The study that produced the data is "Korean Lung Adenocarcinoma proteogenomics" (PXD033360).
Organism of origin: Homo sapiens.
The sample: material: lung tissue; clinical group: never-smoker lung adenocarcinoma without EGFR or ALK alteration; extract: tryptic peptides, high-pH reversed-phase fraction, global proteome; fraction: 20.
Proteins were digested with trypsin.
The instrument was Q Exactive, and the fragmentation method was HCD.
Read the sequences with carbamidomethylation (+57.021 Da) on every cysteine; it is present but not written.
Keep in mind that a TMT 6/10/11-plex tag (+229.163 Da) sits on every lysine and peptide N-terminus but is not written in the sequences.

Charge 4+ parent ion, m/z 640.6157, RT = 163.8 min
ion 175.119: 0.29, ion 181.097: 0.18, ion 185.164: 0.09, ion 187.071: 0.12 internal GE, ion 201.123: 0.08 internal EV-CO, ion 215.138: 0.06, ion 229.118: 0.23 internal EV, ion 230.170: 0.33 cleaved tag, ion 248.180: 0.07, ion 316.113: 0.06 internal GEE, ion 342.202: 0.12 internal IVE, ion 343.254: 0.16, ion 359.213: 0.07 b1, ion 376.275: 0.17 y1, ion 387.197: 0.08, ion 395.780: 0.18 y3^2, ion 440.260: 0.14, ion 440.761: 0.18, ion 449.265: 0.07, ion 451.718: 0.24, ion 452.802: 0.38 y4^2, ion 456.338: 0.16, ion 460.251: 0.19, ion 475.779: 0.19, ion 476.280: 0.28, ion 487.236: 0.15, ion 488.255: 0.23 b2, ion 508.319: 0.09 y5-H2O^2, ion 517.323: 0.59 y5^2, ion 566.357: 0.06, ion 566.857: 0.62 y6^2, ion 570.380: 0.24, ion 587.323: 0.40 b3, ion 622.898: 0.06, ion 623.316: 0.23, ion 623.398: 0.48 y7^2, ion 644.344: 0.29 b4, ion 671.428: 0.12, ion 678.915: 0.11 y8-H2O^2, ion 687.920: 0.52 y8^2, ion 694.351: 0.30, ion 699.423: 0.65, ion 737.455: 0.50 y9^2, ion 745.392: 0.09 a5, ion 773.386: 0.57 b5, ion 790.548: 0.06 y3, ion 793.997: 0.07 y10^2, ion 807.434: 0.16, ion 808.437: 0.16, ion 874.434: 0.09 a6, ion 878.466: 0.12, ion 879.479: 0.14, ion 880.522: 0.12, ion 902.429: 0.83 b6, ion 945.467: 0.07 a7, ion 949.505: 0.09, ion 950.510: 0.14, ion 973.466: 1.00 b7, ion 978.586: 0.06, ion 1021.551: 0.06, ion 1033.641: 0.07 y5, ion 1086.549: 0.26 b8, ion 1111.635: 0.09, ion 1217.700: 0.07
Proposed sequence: EEVGEEAIVELVENGKK
How sure: very strong
Close rivals: none in contention
Modified residues: only the fixed ones | Calculated mass: 2558.4412 Da | Error: -2.9 ppm | Backbone bonds with an ion: 15 of 16 | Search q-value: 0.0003 | Protein's organism: Homo sapiens
Probably mixed in: IINEPTAAAIAYGLDR, charge 3, m/z 639.69; its peaks: y1 175.119, b2 456.338, y4 460.251, b3 570.380, y5 623.316, y6 694.351, b4 699.423, y7 807.434, y8 878.466, y9 949.505